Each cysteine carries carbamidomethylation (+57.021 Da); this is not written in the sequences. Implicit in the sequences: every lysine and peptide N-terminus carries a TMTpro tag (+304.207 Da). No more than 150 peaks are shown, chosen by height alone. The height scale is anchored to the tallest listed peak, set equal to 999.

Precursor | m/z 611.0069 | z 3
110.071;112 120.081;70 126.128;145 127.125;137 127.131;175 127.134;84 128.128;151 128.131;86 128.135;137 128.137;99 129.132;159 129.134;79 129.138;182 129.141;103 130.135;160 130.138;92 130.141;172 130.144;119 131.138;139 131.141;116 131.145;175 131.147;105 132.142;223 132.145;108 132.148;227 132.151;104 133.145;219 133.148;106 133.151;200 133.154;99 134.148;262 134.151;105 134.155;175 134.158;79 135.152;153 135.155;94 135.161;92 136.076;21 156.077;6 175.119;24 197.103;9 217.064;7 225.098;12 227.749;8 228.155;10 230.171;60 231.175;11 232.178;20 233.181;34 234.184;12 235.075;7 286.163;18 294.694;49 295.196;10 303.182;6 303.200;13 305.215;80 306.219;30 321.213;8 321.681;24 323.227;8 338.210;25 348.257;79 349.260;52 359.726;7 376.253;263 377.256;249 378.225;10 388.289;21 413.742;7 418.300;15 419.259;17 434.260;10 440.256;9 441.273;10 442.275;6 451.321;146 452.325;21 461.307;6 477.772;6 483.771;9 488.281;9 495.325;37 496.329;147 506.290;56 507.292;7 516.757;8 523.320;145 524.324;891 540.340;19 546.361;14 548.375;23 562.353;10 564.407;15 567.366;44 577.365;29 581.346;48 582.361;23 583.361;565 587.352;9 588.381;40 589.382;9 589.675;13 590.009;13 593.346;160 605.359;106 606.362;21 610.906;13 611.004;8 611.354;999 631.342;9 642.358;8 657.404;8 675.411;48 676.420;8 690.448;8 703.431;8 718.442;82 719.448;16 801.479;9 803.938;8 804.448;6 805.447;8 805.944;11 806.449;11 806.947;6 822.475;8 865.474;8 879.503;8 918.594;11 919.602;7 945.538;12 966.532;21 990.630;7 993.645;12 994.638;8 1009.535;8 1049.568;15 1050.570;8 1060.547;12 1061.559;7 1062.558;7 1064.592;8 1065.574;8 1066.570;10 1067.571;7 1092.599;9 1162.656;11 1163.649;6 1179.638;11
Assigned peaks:
451.321  y1
588.381  y2
294.694  y2^2
675.411  y3
338.210  y3^2
822.475  y4
879.503  y5
440.256  y5^2
966.532  y6
483.771  y6^2
419.259  b1
506.290  b2
605.359  b3
718.442  b4
865.474  b5
1009.535  b7
657.404  y3-H2O
805.447  y4-NH3
1049.568  y7-CH4SO
1162.656  y8-CH4SO
488.281  b2-H2O
587.352  b3-H2O
801.479  b5-CH4SO
945.538  b7-CH4SO
1092.599  b8-CH4SO
1179.638  b9-CH4SO
577.365  a3
690.448  a4
589.675  p-CH4SO^3
611.004  p^3
110.071  H immonium
120.081  F immonium
305.215  intact tag
126.128  tag reporter
127.125  tag reporter
127.131  tag reporter
127.134  tag reporter
128.128  tag reporter
128.131  tag reporter
128.135  tag reporter
128.137  tag reporter
129.132  tag reporter
129.134  tag reporter
129.138  tag reporter
129.141  tag reporter
130.135  tag reporter
130.138  tag reporter
130.141  tag reporter
130.144  tag reporter
131.138  tag reporter
131.141  tag reporter
131.145  tag reporter
131.147  tag reporter
132.142  tag reporter
132.145  tag reporter
132.148  tag reporter
132.151  tag reporter
133.145  tag reporter
133.148  tag reporter
133.151  tag reporter
133.154  tag reporter
134.148  tag reporter
134.151  tag reporter
134.155  tag reporter
134.158  tag reporter
135.152  tag reporter
135.155  tag reporter
135.161  tag reporter
295.196  y2^2 iso1
306.219  intact tag iso1
452.325  y1 iso1
507.292  b2 iso1
589.382  y2 iso1
590.009  p-CH4SO^3 iso1
606.362  b3 iso1
676.420  y3 iso1
719.448  b4 iso1
1050.570  y7-CH4SO iso1
1163.649  y8-CH4SO iso1
Proposed peptide: NSVLM(ox)SGFSHK [confident]
Modifications: oxidation on M5; Formula: C68[13C]14H133N17[15N]4O23S; Calculated monoisotopic mass: 1829.9955 Da; Share of listed intensity explained: 58%; Cleavages seen: 10 of 10; Protein: AMP deaminase 2 (AMPD2, Q01433); Organism: Homo sapiens

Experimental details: Species sampled: Homo sapiens. Recorded for this sample: material: cells. The sample was digested using trypsin. Fragmentation technique: HCD.